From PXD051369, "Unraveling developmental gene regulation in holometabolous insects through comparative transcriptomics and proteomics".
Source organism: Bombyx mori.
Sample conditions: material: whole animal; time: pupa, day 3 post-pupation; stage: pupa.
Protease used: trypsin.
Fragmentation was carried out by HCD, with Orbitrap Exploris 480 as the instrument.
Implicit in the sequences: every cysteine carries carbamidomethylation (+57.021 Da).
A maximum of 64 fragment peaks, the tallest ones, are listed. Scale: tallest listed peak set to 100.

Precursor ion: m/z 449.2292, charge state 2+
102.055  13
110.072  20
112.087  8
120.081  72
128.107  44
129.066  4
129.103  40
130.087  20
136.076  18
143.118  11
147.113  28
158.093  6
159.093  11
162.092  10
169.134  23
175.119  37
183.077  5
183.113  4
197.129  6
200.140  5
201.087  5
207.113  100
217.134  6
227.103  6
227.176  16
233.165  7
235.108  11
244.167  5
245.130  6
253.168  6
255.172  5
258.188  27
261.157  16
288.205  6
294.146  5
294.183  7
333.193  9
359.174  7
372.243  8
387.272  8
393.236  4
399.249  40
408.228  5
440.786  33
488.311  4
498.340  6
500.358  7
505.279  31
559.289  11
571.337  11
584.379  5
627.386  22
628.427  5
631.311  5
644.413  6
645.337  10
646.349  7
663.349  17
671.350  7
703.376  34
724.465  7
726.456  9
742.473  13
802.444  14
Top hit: SFGTPFNK, probability 99%
Molecular formula: C42H60N10O12 | Precursor mass error: +5.2 ppm | Bond coverage: 5 of 7 | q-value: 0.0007 | Measured neutral mass: 896.444 Da
Peak assignments:
m/z 120.081: imm(F)
m/z 129.103: y1-H2O
m/z 130.087: y1-NH3
m/z 147.113: y1
m/z 207.113: a2
m/z 235.108: b2
m/z 261.157: y2
m/z 359.174: int PFN
m/z 408.228: y3
m/z 505.279: y4
m/z 645.337: y6-H2O
m/z 663.349: y6